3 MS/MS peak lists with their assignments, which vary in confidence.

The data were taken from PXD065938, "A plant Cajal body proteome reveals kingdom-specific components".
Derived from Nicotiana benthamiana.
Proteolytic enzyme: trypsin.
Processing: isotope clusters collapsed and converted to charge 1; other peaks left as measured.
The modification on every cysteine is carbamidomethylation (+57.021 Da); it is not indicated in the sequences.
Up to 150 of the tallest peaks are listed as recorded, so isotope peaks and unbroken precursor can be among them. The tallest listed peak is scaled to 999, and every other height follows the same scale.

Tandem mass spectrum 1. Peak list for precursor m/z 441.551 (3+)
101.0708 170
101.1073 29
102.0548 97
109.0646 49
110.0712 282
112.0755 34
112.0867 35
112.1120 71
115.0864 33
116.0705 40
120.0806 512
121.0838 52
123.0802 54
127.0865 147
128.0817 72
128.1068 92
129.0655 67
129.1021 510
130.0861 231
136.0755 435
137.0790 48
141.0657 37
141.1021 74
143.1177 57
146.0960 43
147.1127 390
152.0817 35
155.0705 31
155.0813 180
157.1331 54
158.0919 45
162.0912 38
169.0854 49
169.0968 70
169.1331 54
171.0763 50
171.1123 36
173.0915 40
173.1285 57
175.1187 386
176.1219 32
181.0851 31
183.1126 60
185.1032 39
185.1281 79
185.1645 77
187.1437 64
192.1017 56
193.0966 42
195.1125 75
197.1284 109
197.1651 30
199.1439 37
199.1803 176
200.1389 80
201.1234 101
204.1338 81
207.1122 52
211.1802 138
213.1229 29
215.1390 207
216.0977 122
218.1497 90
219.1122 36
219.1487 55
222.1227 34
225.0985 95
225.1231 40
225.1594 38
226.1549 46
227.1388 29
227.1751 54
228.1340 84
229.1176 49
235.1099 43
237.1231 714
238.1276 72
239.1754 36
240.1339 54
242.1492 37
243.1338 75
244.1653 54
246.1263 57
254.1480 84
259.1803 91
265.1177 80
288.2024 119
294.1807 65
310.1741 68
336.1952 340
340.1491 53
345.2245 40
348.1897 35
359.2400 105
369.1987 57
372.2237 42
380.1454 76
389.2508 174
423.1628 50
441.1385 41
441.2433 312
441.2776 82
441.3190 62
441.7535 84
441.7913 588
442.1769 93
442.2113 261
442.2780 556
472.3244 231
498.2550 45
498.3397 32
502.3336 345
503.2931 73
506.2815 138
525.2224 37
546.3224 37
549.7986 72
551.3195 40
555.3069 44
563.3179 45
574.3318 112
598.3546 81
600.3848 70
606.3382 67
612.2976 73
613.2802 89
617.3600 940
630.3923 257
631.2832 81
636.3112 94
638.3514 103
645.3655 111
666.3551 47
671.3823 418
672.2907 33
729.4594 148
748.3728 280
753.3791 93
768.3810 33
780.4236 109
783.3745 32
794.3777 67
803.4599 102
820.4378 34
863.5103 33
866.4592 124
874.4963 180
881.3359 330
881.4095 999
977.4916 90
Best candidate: unassigned
Precursor neutral mass: 1321.631 Da

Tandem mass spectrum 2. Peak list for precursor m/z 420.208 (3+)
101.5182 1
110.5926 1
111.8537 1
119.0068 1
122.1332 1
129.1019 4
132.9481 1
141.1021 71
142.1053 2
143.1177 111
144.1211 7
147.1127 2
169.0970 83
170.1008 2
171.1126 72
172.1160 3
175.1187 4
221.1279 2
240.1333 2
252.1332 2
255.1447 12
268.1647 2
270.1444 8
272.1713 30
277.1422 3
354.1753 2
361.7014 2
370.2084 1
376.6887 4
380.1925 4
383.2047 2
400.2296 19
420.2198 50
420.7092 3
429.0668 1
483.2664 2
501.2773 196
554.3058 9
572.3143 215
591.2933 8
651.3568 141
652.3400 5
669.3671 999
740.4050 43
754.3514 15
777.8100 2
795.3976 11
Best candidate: no confident match
Precursor neutral mass: 1257.602 Da

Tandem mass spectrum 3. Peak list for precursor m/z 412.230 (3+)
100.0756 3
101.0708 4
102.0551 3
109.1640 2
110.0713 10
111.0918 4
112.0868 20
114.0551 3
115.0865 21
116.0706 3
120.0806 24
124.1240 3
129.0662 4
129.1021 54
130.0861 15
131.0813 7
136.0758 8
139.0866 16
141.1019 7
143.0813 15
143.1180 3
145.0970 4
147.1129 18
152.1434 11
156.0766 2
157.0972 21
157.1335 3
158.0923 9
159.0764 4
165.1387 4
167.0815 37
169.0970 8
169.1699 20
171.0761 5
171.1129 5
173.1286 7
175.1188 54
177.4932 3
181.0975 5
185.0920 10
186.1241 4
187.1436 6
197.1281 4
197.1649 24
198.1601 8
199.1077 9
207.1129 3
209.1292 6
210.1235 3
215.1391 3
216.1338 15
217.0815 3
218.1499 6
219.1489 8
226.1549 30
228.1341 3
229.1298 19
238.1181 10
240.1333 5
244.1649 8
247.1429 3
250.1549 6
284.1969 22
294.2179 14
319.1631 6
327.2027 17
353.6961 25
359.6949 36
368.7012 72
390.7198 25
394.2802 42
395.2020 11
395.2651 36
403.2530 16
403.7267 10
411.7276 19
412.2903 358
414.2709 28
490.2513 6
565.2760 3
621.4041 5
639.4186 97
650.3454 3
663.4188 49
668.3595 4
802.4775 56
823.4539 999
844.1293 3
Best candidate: unidentified
Precursor neutral mass: 1233.668 Da